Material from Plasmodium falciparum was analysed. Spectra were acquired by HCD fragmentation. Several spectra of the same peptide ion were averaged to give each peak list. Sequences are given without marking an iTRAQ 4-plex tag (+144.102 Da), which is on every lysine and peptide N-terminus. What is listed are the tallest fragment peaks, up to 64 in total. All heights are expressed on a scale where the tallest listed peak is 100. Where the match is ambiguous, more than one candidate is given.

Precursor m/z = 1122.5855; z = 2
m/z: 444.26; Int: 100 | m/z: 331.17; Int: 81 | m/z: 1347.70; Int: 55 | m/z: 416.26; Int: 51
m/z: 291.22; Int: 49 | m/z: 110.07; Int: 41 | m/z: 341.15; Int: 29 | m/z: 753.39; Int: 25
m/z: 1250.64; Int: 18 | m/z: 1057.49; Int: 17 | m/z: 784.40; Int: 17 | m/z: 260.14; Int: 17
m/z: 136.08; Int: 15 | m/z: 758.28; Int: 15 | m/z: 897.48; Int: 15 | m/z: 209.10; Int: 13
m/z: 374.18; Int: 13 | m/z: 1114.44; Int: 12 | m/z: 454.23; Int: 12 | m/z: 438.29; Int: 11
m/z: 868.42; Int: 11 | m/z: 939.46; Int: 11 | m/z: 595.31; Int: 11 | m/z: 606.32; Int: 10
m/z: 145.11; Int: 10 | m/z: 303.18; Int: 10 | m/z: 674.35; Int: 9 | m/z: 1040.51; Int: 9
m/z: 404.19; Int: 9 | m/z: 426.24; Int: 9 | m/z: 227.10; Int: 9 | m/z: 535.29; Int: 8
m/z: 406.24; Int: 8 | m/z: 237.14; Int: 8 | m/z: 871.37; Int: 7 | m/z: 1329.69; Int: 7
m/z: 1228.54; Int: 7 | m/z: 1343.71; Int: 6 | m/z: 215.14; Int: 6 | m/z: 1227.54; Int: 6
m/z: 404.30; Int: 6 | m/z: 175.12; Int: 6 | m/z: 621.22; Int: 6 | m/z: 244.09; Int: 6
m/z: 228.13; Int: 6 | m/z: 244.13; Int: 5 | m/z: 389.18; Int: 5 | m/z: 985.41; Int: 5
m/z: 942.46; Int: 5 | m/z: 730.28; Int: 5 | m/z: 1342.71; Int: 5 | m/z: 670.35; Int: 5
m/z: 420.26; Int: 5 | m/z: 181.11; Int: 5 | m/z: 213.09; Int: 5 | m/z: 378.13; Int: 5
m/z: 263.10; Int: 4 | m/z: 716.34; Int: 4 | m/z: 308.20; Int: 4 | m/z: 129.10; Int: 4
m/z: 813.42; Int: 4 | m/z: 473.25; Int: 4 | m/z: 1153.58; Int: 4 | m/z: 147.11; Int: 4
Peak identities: 291.22 y1, 406.24 y2, 535.29 y3, 606.32 y4, 753.39 y5, 868.42 y6, 939.46 y7, 1040.51 y8, 1153.58 y9, 1250.64 y10, 1347.70 y11, 674.35 y11(2+), 260.14 b1, 331.17 b2, 444.26 b3, 670.35 b5, 784.40 b6, 897.48 b7, 1329.69 y11-H2O, 303.18 a2, 416.26 a3, 215.14 internal LT, 227.10 internal PE, 228.13 internal NL, 244.09 internal EN, 263.10 internal DF, 308.20 internal LPP, 341.15 internal PEN, 454.23 internal IPEN, 595.31 internal PPLTAD, 145.11 tag ion
Best match: DAIPENLPPLTADFAEDK (prob. 99%)
Calculated monoisotopic mass: 2243.1565 Da | Cleavages seen: 16 of 17